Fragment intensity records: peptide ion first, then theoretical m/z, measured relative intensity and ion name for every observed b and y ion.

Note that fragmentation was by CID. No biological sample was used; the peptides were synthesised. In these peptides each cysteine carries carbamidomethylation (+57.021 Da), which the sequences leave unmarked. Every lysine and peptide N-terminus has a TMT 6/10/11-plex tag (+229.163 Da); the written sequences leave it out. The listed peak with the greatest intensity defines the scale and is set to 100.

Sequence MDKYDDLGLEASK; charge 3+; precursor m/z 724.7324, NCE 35
361.211 1 b1
376.276 6 y1
417.250 2 y6++
463.308 11 y2
476.238 12 b2
498.783 2 b4++
534.345 19 y3
556.297 45 b5++
613.810 100 b6++
663.387 18 y4
670.352 14 y10++
698.863 17 b8++
755.405 22 b9++
776.472 4 y5
819.926 25 b10++
833.493 13 y6
848.980 18 y11++
855.445 9 b11++
898.961 5 b12++
906.493 3 y12++
946.577 27 y7
1061.604 16 y8
1111.586 1 b5
1226.613 1 b6
1339.697 1 y10

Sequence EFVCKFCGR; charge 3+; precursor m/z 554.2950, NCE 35
175.119 18 y1
232.140 7 y2
359.213 37 b1
392.171 11 y3
448.752 8 y5++
506.281 24 b2
528.768 36 y6++
539.240 33 y4
561.823 64 b5++
578.302 21 y7++
605.350 32 b3
635.357 100 b6++
651.836 90 y8++
715.372 61 b7++
743.883 87 b8++
765.380 9 b4
896.497 2 y5
1056.528 3 y6

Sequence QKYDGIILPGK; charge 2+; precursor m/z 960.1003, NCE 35
358.229 5 b1
376.276 96 y1
433.297 7 y2
463.815 2 y7++
525.803 5 b5++
530.350 94 y3
582.345 3 b6++
602.861 10 y9++
638.887 24 b7++
643.434 31 y4
695.429 12 b8++
715.487 11 b2
743.955 7 b9++
756.518 32 y5
772.466 9 b10++
781.490 14 y10++
869.602 4 y6
878.550 13 b3
926.624 100 y7
993.577 78 b4
1041.651 7 y8
1050.598 9 b5
1163.682 23 b6
1204.714 6 y9
1276.767 41 b7
1389.851 76 b8
1486.903 2 b9
1543.925 7 b10
1561.972 6 y10

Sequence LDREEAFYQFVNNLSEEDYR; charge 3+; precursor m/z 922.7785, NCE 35
338.182 28 y2
343.254 3 b1
372.216 2 b4++
436.737 3 b5++
453.209 2 y3
458.281 8 b2
472.256 3 b6++
545.790 7 b7++
582.252 4 y4
614.382 2 b3
619.786 1 y10++
627.322 11 b8++
691.351 48 b9++
693.320 1 y11++
711.294 4 y5
743.425 3 b4
757.350 3 y12++
764.885 42 b10++
798.326 18 y6
814.420 27 b11++
871.441 23 b12++
872.468 14 b5
911.411 11 y7
912.415 2 y14++
928.462 10 b13++
943.505 3 b6
947.934 1 y15++
985.004 10 b14++
1025.453 7 y8
1028.521 6 b15++
1090.573 7 b7
1093.042 5 b16++
1139.496 23 y9
1155.027 9 y18++
1157.563 7 b17++
1212.541 4 y19++
1215.077 100 b18++
1238.565 9 y10
1253.636 5 b8
1296.608 7 b19++
1381.695 5 b9
1385.633 9 y11
1513.692 2 y12
1528.763 4 b10
1627.832 3 b11

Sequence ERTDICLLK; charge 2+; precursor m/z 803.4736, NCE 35
359.213 7 b1
376.276 37 y1
489.360 17 y2
502.755 3 b6++
515.314 8 b2
546.320 1 y7++
559.297 5 b7++
602.444 10 y3
615.839 7 b8++
616.362 8 b3
624.371 50 y8++
731.389 100 b4
762.474 17 y4
844.473 7 b5
875.559 95 y5
990.586 9 y6
1004.503 2 b6
1091.633 15 y7
1117.587 9 b7
1230.671 24 b8
1247.734 3 y8

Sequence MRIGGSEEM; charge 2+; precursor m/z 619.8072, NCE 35
279.101 2 y2
344.212 2 b4++
361.211 3 b1
372.723 3 b5++
408.144 2 y3
416.239 7 b6++
480.760 49 b7++
517.312 5 b2
545.282 100 b8++
552.197 1 y5
609.218 1 y6
630.396 2 b3
687.417 1 b4
722.303 3 y7
744.439 2 b5
831.471 2 b6
878.404 5 y8
960.513 7 b7
1089.556 6 b8

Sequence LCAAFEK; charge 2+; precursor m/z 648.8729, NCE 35
343.254 47 b1
376.276 65 y1
477.749 1 y6++
503.285 45 b2
505.318 33 y2
574.322 57 b3
652.387 12 y3
723.424 53 y4
792.428 27 b5
794.461 44 y5
921.470 55 b6
954.492 100 y6

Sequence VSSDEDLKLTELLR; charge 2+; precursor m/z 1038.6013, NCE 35
329.239 8 b1
401.287 8 y3
416.271 5 b2
503.303 3 b3
530.330 4 y4
551.363 1 y7++
607.905 32 y8++
618.330 51 b4
631.377 7 y5
665.419 7 y9++
666.874 6 b8++
723.416 5 b9++
729.940 51 y10++
744.461 16 y6
747.372 12 b5
773.940 4 b10++
787.454 3 y11++
830.970 4 y12++
838.461 21 b11++
862.399 100 b6
874.486 17 y13++
895.003 29 b12++
951.545 30 b13++
975.483 9 b7
1101.719 11 y7
1214.803 100 y8
1329.830 17 y9
1332.741 12 b8
1445.825 6 b9
1458.873 37 y10
1546.873 3 b10
1573.900 5 y11
1660.932 5 y12
1675.915 9 b11
1747.964 19 y13
1789.000 4 b12
1902.084 14 b13

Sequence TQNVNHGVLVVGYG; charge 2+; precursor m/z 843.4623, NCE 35
395.193 2 y4
490.759 13 b7++
494.261 1 y5
540.293 51 b8++
557.306 1 y11++
573.319 1 b3
596.835 100 b9++
607.345 3 y6
614.328 2 y12++
646.370 69 b10++
672.388 5 b4
678.357 3 y13++
695.904 70 b11++
706.413 2 y7
724.415 72 b12++
763.435 2 y8
786.431 9 b5
805.946 37 b13++
900.494 3 y9
923.490 11 b6
980.511 2 b7
1014.537 1 y10
1079.579 12 b8
1192.664 7 b9
1291.732 4 b10

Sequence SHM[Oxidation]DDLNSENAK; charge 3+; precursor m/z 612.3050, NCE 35
281.182 1 y3++
301.152 3 b3++
358.665 5 b4++
376.276 54 y1
389.219 3 y5++
416.179 41 b5++
446.240 6 y6++
447.313 42 y2
454.261 8 b2
472.721 37 b6++
502.782 3 y7++
529.742 100 b7++
560.296 3 y8++
561.356 77 y3
573.258 34 b8++
637.780 61 b9++
690.398 24 y4
691.327 10 y10++
694.801 57 b10++
716.323 4 b4
730.320 66 b11++
759.856 8 y11++
777.430 25 y5
831.350 8 b5
891.473 11 y6
944.435 10 b6
1004.557 1 y7
1058.477 5 b7

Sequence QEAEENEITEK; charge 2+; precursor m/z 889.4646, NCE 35
358.229 49 b1
376.276 77 y1
487.271 84 b2
505.318 36 y2
558.308 45 b3
606.366 98 y3
610.814 2 y8++
687.351 80 b4
719.450 76 y4
816.394 75 b5
848.493 31 y5
930.437 37 b6
962.536 78 y6
1059.479 100 b7
1091.578 69 y7
1172.563 82 b8
1220.621 46 y8
1273.611 30 b9
1291.658 75 y9
1402.654 75 b10
1420.700 68 y10